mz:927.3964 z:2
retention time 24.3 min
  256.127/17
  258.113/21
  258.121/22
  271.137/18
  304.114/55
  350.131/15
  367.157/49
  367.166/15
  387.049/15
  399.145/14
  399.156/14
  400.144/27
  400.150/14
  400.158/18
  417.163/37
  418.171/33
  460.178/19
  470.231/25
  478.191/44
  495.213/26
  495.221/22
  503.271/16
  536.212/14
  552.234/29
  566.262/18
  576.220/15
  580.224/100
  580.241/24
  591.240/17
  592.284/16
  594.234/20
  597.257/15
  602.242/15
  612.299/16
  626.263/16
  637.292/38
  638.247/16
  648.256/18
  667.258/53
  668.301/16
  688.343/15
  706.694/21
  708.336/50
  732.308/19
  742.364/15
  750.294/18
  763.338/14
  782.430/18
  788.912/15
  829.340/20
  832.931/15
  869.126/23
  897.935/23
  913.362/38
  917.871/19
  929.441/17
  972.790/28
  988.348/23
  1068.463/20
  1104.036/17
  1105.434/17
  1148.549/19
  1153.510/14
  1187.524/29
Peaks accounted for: 304.114 int(STD), 350.131 y3-NH3, 367.157 y3, 399.156 b4-H2O, 417.163 b4, 478.191 y4-NH3, 495.221 y4, 552.234 a5, 566.262 y5, 580.224 b5, 637.292 y6, 667.258 b6, 708.336 y7, 750.294 b7-H2O, 913.362 b8-H2O, 1068.463 y10-H2O, 1187.524 y11
Peptide call: (+42.01)-ASTDYSTYSQAAAQQGY
Assignment confidence: 0.99
Calculated mass: 1852.7752 Da
Precursor mass error: +1.7 ppm
Explained intensity: 42%
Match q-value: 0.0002
Protein match: RNA-binding protein EWS (Ewsr1, Q61545)

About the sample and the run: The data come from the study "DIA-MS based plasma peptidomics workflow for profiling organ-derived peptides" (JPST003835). The biological source of the sample is Mus musculus. No protease digestion was performed before the peptides were measured. Recorded on timsTOF HT.